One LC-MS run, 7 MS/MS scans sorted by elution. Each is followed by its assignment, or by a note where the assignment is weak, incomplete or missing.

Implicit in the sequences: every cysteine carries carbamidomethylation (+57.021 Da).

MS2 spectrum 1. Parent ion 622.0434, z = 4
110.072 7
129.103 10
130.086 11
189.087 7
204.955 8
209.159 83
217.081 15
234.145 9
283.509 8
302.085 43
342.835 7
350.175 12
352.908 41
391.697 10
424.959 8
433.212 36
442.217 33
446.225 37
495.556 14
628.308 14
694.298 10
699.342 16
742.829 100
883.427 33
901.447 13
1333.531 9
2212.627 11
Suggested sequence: ERVDQATTVPEDESSEHKPSDK as its M+1 isotope
Estimated confidence: high, 90%
Chemical formula: C101H162N30O43
Peak identities:
742.829: y13²⁺
446.225: y4
883.427: b8-H2O
442.217: b8-H2O²⁺
699.342: b6
217.081: internal ES
628.308: b5
495.556: y13³⁺
901.447: b8
350.175: b6²⁺
130.086: y1-NH3
694.298: y12²⁺
391.697: b7-H2O²⁺
129.103: y1-H2O
110.072: H immonium
189.087: internal ES-CO

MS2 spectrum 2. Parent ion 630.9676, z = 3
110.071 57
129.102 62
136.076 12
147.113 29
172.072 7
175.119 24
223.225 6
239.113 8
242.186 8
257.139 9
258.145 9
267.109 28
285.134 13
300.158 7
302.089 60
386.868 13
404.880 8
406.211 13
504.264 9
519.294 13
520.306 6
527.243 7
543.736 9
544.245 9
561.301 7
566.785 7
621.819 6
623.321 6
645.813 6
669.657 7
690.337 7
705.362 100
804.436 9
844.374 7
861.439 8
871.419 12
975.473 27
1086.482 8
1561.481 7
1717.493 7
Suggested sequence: IKEDENDANGVGEICVK as its M+1 isotope
Estimated confidence: very high, 98%
Chemical formula: C77H128N22O31S
Peak identities:
705.362: y6
129.102: y1-H2O
147.113: y1
519.294: y4
406.211: y3
543.736: b10²⁺
804.436: y7
1086.482: b10
242.186: b2
861.439: y8
300.158: internal GEI
844.374: b7

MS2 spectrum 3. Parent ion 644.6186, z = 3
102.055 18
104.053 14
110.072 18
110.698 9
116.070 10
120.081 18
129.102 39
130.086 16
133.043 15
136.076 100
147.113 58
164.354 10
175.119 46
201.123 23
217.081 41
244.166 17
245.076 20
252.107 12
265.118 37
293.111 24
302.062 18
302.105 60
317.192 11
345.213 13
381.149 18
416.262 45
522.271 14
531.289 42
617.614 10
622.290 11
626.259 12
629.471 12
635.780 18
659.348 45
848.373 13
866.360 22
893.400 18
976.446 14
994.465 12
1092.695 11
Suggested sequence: ENHVAAEDVCM[Oxidation]QDVAAR as its M+1 isotope
Estimated confidence: very high, 99%
Chemical formula: C76H123N25O30S2
Peak identities:
175.119: y1
659.348: y6
416.262: y4
531.289: y5
866.360: b8
110.072: H immonium
381.149: b3
102.055: a1
133.043: C(cam) immonium
104.053: M immonium
317.192: y3
622.290: b6

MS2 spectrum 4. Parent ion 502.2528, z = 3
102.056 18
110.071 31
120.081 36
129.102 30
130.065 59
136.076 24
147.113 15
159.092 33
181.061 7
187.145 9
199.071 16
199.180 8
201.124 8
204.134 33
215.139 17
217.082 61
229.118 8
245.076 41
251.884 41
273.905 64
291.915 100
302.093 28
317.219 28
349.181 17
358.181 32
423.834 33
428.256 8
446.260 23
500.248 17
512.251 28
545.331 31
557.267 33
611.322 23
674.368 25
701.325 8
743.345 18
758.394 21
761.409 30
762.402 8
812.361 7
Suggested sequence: ERVDGWSEVELGK as its M+1 isotope
Estimated confidence: very high, 99%
Chemical formula: C65H102N18O23
Peak identities:
557.267: b5
159.092: W immonium
204.134: y2
545.331: y5
129.102: y1-H2O
761.409: y7
317.219: y3
674.368: y6
446.260: y4
743.345: b6
102.056: a1
500.248: b4
147.113: y1
428.256: y4-H2O
812.361: b7-H2O

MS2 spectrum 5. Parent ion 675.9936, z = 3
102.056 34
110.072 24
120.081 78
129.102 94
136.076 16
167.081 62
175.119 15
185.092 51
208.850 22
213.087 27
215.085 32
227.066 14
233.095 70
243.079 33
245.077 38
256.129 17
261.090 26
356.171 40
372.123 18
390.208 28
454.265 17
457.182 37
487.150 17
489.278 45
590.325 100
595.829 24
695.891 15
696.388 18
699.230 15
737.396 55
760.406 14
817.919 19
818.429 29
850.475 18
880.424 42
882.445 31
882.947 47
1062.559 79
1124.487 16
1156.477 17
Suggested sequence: EMEDETVKPDIFTVNTR as its M+2 isotope
Estimated confidence: very high, 99%
Chemical formula: C86H138N22O32S
From protein: Pentatricopeptide repeat-containing protein At2g20710, mitochondrial (At2g20710, Q9SKU6)
Peak identities:
590.325: y5
1062.559: y9
120.081: F immonium
233.095: a2
737.396: y6
185.092: internal PD-CO
882.947: y15²⁺ iso1
489.278: y4
245.077: internal ED
102.056: a1
243.079: b2-H2O
882.445: y15²⁺
390.208: y3
213.087: internal PD
261.090: b2
595.829: y10²⁺
817.919: y14²⁺
696.388: y12²⁺ iso1
850.475: y7
372.123: b3-H2O
454.265: internal KPDI
487.150: b4-H2O
1156.477: b10-H2O
175.119: y1
695.891: y12²⁺
760.406: y13²⁺
227.066: internal ED-H2O

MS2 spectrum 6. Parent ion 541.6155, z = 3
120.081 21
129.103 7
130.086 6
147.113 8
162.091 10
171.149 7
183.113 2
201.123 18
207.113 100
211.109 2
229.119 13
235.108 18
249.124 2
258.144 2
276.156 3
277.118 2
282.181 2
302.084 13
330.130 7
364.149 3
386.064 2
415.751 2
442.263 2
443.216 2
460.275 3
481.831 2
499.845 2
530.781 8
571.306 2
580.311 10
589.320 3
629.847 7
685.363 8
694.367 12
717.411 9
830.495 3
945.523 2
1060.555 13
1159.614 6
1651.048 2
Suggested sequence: SFEVVDDIKEALEK as its M+1 isotope
Estimated confidence: very high, 99%
Chemical formula: C72H116N16O26
Peak identities:
207.113: a2
120.081: F immonium
235.108: b2
201.123: internal EV-CO
1060.555: y9
229.119: internal EV
694.367: y12²⁺
580.311: y10²⁺
717.411: y6
685.363: y12-H2O²⁺
147.113: y1
530.781: y9²⁺
629.847: y11²⁺
129.103: y1-H2O
330.130: internal VDD
130.086: y1-NH3
1159.614: y10
830.495: y7
364.149: b3
589.320: y5
276.156: y2
460.275: y4
571.306: y5-H2O
277.118: internal FE
211.109: internal EV-H2O
415.751: y7²⁺
442.263: y4-H2O
945.523: y8
258.144: y2-H2O
249.124: internal FE-CO

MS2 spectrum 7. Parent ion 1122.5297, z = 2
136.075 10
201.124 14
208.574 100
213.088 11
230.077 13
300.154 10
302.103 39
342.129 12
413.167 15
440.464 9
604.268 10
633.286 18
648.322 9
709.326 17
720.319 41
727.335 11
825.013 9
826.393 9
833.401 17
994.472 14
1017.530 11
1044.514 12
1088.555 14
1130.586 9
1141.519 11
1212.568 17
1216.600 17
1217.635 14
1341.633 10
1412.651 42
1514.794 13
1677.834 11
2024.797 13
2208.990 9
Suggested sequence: NN[Deamidated]LNFNIAEAFGVEDTSSTAK as its M+1 isotope
Estimated confidence: low, 50%
Not ruled out: N[Deamidated]NLNFNIAEAFGVEDTSSTAK as its M+1 isotope - very low, 35%
From protein: Calcium-dependent protein kinase 4 (CPK4, Q38869)
Peak identities, taking the likeliest candidate:
1412.651: y14
1212.568: y12
709.326: y7
994.472: y10
201.124: y2-NH3
230.077: b2
1141.519: y11
1341.633: y13
604.268: b5

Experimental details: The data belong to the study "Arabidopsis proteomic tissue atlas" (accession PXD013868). Species sampled: Arabidopsis thaliana. Experimental condition: strain: Columbia-0; genotype: wild type. The digestion used trypsin. The instrument in this experiment was Q Exactive HF; ions were fragmented by HCD.